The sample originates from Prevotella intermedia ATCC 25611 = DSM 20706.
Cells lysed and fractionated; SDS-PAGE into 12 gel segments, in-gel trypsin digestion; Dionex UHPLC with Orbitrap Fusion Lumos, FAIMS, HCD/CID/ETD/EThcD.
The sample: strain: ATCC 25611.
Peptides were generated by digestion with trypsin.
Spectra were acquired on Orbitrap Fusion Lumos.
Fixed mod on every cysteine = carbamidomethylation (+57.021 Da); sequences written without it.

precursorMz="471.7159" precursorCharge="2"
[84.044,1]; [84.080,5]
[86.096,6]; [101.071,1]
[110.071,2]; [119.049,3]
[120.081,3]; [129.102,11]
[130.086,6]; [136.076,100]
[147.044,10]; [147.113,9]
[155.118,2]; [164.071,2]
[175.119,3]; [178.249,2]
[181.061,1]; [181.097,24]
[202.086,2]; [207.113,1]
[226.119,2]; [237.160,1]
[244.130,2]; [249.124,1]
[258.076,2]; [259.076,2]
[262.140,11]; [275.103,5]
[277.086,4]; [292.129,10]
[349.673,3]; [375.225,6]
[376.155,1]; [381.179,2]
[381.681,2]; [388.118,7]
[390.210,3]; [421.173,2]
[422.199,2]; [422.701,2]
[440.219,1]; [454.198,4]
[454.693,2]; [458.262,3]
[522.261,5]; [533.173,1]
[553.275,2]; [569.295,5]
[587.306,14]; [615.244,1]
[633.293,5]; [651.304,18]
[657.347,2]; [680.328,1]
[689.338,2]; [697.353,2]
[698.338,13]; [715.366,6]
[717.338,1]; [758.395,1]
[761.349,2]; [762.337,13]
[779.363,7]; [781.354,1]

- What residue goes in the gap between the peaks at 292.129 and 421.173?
  Gap of 129.044 observed, consistent with residue mass 129.043 for glutamate (E).

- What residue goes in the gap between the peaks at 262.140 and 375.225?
  The match is leucine or isoleucine (L/I): gap 113.085, residue mass 113.084.

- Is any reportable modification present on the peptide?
  Yes, the following: oxidation on M4.

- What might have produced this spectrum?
  YQEM(ox)IDK 0.99

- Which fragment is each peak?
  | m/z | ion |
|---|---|
| 84.044 | Imm-E-H2O |
| 84.080 | Imm-K-NH3 |
| 86.096 | Imm-L/I |
| 101.071 | Imm-Q |
| 129.102 | y1-H2O+ |
| 130.086 | y1-NH3+ |
| 136.076 | Imm-Y |
| 147.113 | y1+ |
| 244.130 | y2-H2O+ |
| 259.076 | EM(ox)-H2O internal |
| 262.140 | y2+ |
| 275.103 | b2-NH3+ |
| 277.086 | EM(ox) internal |
| 292.129 | b2+ |
| 375.225 | y3+ |
| 376.155 | M(ox)ID internal |
| 381.179 | y6-H2O++ |
| 421.173 | b3+ |
| 458.262 | y4-CH4SO+ |
| 522.261 | y4+ |
| 587.306 | y5-CH4SO+ |
| 633.293 | y5-H2O+ |
| 651.304 | y5+ |
| 715.366 | y6-CH4SO+ |
| 761.349 | y6-H2O+ |
| 762.337 | y6-NH3+ |
| 779.363 | y6+ |